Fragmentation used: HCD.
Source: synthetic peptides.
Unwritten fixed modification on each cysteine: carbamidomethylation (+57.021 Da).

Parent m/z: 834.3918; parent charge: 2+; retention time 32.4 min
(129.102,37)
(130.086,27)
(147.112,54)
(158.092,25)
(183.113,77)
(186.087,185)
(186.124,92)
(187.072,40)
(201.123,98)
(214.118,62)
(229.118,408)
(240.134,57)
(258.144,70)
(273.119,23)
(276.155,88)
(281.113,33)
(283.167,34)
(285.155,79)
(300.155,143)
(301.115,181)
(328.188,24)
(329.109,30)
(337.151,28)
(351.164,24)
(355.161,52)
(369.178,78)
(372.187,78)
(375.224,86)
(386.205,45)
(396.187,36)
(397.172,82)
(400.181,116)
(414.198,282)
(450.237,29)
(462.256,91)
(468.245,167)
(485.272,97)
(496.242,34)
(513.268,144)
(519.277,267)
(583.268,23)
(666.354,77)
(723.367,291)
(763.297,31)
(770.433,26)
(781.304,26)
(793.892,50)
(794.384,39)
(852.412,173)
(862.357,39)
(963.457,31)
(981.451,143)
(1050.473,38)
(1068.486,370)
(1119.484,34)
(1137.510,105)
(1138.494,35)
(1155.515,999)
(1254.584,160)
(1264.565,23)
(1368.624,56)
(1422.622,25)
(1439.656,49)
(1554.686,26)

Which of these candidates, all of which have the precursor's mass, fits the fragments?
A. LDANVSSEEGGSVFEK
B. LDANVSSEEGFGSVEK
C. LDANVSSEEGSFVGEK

Pick B, LDANVSSEEGFGSVEK. How many b and y ions does each candidate match? 16 for A, 18 for B and 16 for C.

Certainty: confident, 99%
Peak identities: 1155.515 = y11; 229.118 = b2; 1068.486 = y10; 723.367 = y7; 414.198 = b4; 519.277 = y5; 186.087 = int. AN; 301.115 = int. DAN; 852.412 = y8; 1254.584 = y12; 513.268 = b5; 300.155 = b3; 981.451 = y9; 400.181 = int. DANV; 1137.510 = y11-H2O; 201.123 = a2; 485.272 = a5; 186.124 = int. NV-CO; 462.256 = y4; 276.155 = y2; 375.224 = y3; 397.172 = b4-NH3; 285.155 = int. ANV; 372.187 = int. ANVS; 258.144 = y2-H2O; 214.118 = int. NV; 1368.624 = y13; 147.112 = y1; 1439.656 = y14; 386.205 = a4; 187.072 = int. DA; 1050.473 = y10-H2O; 129.102 = y1-H2O; 396.187 = b4-H2O; 1138.494 = y11-NH3; 496.242 = b5-NH3; 130.086 = y1-NH3; 1554.686 = y15; 158.092 = int. AN-CO; 583.268 = b6-NH3